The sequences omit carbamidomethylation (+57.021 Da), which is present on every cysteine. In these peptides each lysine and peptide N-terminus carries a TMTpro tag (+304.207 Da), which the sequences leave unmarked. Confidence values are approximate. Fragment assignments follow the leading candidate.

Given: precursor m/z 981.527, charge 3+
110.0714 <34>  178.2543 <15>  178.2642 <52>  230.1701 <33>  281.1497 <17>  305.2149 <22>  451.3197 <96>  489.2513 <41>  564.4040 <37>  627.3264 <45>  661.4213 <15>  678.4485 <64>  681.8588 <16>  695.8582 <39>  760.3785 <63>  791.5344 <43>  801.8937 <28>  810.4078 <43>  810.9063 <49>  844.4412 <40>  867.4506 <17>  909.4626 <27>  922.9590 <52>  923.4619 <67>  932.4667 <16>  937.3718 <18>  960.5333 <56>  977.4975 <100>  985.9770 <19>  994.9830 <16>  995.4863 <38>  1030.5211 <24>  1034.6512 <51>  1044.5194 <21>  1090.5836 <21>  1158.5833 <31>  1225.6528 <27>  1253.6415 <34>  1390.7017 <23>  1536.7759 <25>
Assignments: 451.3197 [y1 +K], 564.4040 [y2 +L], 678.4485 [y3 +N], 791.5344 [y4 +I], 1034.6512 [y7 +SGV], 977.4975 [b6], 489.2513 [b6++], 1090.5836 [b7 +L], 1253.6415 [b8 +Y], 627.3264 [b8++], 1390.7017 [b9 +H], 695.8582 [b9++], 760.3785 [b10++ +E], 661.4213 [y3-NH3], 1225.6528 [a8], 110.0714 [imm H], 305.2149 [intact tag]
Interpretation: TREGNDLYHEM(+15.99)IESGVINLK - 0.99
Mods: oxidation on M11
Chemical formula: C115[13C]14H210N30[15N]4O41S
Matched intensity: 51%
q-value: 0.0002
Protein: ATP synthase F(1) complex catalytic subunit beta, mitochondrial (Atp5f1b, P56480)
Protein's organism: Mus musculus
Measured neutral mass: 2941.559 Da
Stretches of unproven order: T1-D6, M11-E13, S14-V16

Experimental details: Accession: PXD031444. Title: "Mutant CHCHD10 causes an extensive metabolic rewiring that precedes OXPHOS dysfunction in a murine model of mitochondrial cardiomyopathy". Origin (species): Mus musculus. Digestion: trypsin. Measured on Orbitrap Fusion Lumos (HCD).